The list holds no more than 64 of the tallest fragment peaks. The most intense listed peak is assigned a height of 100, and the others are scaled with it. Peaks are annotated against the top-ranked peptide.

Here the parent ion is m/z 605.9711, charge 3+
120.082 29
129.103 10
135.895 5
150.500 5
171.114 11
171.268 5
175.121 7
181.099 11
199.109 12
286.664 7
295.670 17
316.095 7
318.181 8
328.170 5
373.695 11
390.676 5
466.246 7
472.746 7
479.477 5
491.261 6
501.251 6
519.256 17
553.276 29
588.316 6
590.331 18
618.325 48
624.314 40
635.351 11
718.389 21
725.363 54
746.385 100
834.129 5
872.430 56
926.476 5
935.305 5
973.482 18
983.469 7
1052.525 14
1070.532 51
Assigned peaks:
175.121	y1
466.246	y3
553.276	y4
624.314	y5
725.363	y6
872.430	y7
973.482	y8
1070.532	y9
519.256	b5
618.325	b6
746.385	b7
373.695	b7++
472.746	b9++
1052.525	y9-H2O
926.476	b9-H2O
491.261	a5
590.331	a6
718.389	a7
171.114	internal PT-CO
181.099	internal PT-H2O
199.109	internal PT
120.082	Imm-F
Peptide call: SSRTSVQPTFTASQYR
Est. probability: 0.99
Elemental formula: C77H122N24O27
Bond coverage: 10 of 15
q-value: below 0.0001
Precursor neutral mass: 1814.891 Da

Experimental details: Digest: trypsin. Peptides were fragmented with HCD and the spectra were recorded on Orbitrap Exploris 480.